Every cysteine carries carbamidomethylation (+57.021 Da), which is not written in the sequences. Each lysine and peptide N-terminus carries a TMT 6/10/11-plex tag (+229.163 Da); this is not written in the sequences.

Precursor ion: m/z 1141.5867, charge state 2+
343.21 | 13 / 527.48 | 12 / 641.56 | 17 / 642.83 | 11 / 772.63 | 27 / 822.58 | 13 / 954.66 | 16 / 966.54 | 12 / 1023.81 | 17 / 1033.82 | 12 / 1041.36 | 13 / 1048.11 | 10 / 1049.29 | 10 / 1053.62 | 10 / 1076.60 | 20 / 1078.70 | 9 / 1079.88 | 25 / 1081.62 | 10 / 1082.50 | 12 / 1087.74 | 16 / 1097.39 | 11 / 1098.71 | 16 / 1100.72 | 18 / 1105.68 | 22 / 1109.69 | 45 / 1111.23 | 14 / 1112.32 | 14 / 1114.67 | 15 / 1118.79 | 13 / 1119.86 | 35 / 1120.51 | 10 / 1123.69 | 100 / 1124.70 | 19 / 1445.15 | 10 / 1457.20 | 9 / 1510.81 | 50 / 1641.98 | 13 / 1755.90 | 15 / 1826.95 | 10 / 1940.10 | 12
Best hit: LIANMPESGPSYEFQLTR, probability 90%
PTMs: only the fixed ones
Elemental formula: C99[13C]4H161N24[15N]O31S
Monoisotopic mass: 2281.1616 Da
Mass error: -1.2 ppm
Bonds covered: 6 of 17
Source protein: ERO1-like protein alpha (Ero1a, Q8R180)
Position in protein: 416-433
Order not shown by the fragments: P6-E7, S8-R18
Peak assignments:
ion	m/z
y11 2+	642.83
y13	1510.81
y14	1641.98
y15	1755.90
y16	1826.95
y17	1940.10
b1	343.21
b3	527.48
b4	641.56
b5	772.63
y9-NH3	1123.69
a9	1114.67

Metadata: Derived from Mus musculus. A biotinylated, photoreactive chemoproteomics probe mimicking the osteogenic oxysterol 20(S)-hydroxycholesterol was used to map its protein interactors in membranes of living mouse fibroblasts. Probe pulldowns with competition by 20(S)-hydroxycholesterol and related sterols were quantified by TMT multiplexing or label-free analysis. Biotinylated probe pulldowns from NIH3T3 cell lysates; on-bead reduction, alkylation and trypsin digestion; C18 stage-tip desalting; TMT6/TMT10 labelling or label-free; Orbitrap Eclipse with real-time search and Q Exactive HF. Sample details: strain: NIH3T3; material: cell lysate; extract: biotinylated 20(S)-hydroxycholesterol probe pulldown; method: TMT10plex labelling, real-time search. The protease here was trypsin. For these spectra the fragmentation method was CID. Low-resolution MS/MS; allow 0.5 m/z on fragment masses.